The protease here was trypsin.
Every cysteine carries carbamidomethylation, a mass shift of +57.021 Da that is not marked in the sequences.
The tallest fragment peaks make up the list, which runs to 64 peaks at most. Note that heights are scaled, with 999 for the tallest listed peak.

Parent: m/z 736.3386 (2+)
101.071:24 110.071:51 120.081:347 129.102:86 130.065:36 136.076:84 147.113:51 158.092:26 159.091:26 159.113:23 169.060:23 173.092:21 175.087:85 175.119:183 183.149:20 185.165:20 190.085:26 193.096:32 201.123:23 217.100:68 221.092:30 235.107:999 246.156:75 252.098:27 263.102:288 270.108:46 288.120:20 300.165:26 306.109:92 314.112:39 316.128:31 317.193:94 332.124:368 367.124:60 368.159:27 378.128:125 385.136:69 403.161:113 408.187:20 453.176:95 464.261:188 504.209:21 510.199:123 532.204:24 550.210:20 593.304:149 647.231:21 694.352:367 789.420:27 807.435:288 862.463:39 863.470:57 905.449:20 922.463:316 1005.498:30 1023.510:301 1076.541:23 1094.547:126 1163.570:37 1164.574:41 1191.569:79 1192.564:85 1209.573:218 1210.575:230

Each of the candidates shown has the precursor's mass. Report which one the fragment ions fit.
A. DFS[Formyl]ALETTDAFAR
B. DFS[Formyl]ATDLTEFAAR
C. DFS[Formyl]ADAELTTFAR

It's B: DFS[Formyl]ATDLTEFAAR. How many b and y ions match? 8 for A, 14 for B and 7 for C.

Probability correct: 0.90
Labelled peaks: 120.081 is imm F, 158.092 is y1-NH3, 173.092 is AT internal, 175.119 is y1, 235.107 is a2, 246.156 is y2, 263.102 is b2, 270.108 is S[Formyl]AT-H2O internal, 288.120 is S[Formyl]AT internal, 300.165 is y3-NH3, 317.193 is y3, 378.128 is b3, 464.261 is y4, 532.204 is b5-H2O, 550.210 is b5, 593.304 is y5, 647.231 is b6-H2O, 694.352 is y6, 789.420 is y7-H2O, 807.435 is y7, 922.463 is y8, 1005.498 is y9-H2O, 1023.510 is y9, 1076.541 is y10-H2O, 1094.547 is y10, 1191.569 is y11-H2O, 1192.564 is y11-H2O+i, 1209.573 is y11, 1210.575 is y11+i